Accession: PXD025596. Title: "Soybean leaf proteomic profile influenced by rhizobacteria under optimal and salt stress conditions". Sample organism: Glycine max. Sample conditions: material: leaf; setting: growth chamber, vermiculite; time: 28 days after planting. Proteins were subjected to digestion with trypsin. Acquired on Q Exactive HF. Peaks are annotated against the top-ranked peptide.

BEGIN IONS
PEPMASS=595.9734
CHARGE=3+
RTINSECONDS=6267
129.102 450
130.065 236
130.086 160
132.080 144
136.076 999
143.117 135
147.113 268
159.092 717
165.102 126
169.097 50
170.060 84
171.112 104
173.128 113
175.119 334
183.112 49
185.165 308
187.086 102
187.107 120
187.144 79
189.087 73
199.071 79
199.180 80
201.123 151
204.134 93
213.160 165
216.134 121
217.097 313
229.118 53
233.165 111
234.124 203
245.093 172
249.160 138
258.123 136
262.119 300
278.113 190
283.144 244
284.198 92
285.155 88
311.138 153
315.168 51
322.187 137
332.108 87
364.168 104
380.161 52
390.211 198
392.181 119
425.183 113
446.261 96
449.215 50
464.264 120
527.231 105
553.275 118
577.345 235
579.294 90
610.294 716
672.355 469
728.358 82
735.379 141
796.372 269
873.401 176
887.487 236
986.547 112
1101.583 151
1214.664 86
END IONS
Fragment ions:
ion	m/z
y1-18	129.102
y1-17	130.086
Imm-Y	136.076
y1	147.113
a2	234.124
b2-17	245.093
b2	262.119
int. YLD	392.181
int. NFY	425.183
y4	446.261
y6	672.355
y8	887.487
y9	986.547
y10	1101.583
y11	1214.664
Peptide call: FNFYLDVSKPEEGLK, 98%
Modifications: none | Monoisotopic mass: 1784.8985 Da | Precursor error: -0.1 ppm | Backbone bonds with an ion: 8 of 14 | Observed mass: 1784.898 Da | Residues the ladder does not order: F1-N2, F3-Y4, S8-K9, P10-E11, E12-L14